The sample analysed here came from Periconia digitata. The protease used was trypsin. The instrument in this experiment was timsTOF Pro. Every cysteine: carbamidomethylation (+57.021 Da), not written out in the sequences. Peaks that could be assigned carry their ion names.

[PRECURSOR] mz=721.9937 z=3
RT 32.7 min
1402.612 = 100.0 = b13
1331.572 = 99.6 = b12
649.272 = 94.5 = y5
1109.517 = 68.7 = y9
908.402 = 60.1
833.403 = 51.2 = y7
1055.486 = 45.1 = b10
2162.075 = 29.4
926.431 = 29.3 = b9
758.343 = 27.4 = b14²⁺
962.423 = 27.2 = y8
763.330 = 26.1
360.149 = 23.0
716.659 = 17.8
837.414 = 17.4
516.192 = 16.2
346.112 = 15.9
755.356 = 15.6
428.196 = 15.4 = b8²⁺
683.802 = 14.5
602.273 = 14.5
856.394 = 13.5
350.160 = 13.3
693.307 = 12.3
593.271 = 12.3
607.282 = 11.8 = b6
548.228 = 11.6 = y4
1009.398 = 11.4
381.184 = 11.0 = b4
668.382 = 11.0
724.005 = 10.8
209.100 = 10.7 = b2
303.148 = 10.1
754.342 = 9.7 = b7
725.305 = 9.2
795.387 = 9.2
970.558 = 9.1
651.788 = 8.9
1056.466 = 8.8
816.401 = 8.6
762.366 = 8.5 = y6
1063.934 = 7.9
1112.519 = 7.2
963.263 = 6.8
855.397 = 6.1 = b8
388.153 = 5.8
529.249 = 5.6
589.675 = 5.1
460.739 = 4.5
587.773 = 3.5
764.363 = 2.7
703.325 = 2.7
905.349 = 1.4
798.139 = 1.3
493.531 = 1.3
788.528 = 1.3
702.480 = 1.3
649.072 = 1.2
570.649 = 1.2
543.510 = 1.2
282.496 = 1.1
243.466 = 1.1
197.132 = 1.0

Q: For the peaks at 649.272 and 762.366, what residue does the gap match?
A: The gap comes to 113.094. The residue that fits is leucine or isoleucine (L/I), residue mass 113.084.

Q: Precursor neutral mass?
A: It is 2162.959 Da, since (m/z − 1.00728) × 3 gives that value.

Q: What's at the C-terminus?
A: R = arginine.

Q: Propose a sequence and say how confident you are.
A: AHATPEFTAEFEALTDEER, probability 0.99

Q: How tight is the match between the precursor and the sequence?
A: The calculated value is m/z 721.9992, and the resulting error is -7.6 ppm.

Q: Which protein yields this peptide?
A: Importin N-terminal domain-containing protein (PDIGIT_LOCUS789, A0A9W4U3N3), residues 1004 to 1022.

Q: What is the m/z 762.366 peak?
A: The peak at m/z 762.366 comes from y6, that is, the last 6 residues (LTDEER), charge 1+.